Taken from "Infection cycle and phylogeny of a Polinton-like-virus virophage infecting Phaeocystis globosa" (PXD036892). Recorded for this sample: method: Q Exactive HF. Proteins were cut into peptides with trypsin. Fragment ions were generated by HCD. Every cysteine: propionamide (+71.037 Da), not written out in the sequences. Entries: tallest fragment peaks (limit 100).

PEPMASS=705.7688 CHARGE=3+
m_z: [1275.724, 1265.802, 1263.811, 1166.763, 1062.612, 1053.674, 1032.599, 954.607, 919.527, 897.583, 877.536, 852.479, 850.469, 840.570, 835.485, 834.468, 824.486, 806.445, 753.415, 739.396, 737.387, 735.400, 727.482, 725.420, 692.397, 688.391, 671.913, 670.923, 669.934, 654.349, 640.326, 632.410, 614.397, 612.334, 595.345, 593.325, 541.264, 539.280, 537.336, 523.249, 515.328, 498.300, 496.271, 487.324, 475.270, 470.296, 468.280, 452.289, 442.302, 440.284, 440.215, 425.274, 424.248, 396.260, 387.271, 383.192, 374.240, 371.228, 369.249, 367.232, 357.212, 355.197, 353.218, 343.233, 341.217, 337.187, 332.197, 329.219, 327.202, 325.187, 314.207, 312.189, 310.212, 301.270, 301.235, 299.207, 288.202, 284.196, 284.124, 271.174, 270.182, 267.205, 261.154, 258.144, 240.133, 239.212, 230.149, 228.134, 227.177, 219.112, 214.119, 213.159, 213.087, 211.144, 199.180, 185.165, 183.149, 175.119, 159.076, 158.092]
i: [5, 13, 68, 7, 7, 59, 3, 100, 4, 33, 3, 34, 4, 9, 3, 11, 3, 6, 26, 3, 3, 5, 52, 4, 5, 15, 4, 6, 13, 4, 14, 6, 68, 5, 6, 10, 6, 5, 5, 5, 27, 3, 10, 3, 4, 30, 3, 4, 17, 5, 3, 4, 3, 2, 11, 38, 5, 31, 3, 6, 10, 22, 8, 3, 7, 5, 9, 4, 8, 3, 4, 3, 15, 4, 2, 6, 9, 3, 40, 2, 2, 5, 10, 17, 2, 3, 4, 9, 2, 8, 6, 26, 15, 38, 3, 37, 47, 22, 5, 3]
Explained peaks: 175.119 = y1 +R, 288.202 = y2 +L, 387.271 = y3 +V, 515.328 = y4 +Q, 614.397 = y5 +V, 727.482 = y6 +I, 840.570 = y7 +L, 897.583 = y8 +G, 954.607 = y9 +G, 1053.674 = y10 +V, 1166.763 = y11 +I, 1263.811 = y12 +P, 632.410 = y12++, 213.159 = b2 +IV, 314.207 = b3 +T, 371.228 = b4 +G, 470.296 = b5 +V, 753.415 = b8 +PDA, 852.479 = b9 +V, 1062.612 = b11 +PI, 1275.724 = b14 +VGG, 158.092 = y1-NH3, 271.174 = y2-NH3, 498.300 = y4-NH3, 353.218 = b4-H2O, 452.289 = b5-H2O, 735.400 = b8-H2O, 834.468 = b9-H2O, 185.165 = a2, 343.233 = a4, 442.302 = a5, 725.420 = a8, 824.486 = a9, 159.076 = internal TG, 183.149 = internal PI-CO, 199.180 = internal LI-CO, 211.144 = internal PI, 213.087 = internal PD, 214.119 = internal VGG, 227.177 = internal LI, 228.134 = internal VQ, 240.133 = internal VTG-H2O, 258.144 = internal VTG, 270.182 = internal IVG, 284.124 = internal PDA, 284.196 = internal GLI, 310.212 = internal VPI, 327.202 = internal VQV, 341.217 = internal IVQ, 355.197 = internal TGVP, 357.212 = internal VTGV, 367.232 = internal PIVG, 383.192 = internal VPDA, 440.284 = internal IVQV, 537.336 = internal PIVGGL, 593.325 = internal PDAVPI
Sequences that fit:
1) IVTGVPDAVPIVGGLIVQVLR	firm
Theoretical neutral mass: 2114.2827 Da
Error: +0.9 ppm
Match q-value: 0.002
Protein match: Cytochrome b6 (petB, G9FI88)
Protein positions: 150-170
Precursor neutral mass: 2114.285 Da
Residues whose order the peaks leave open: I1-V2, P6-A8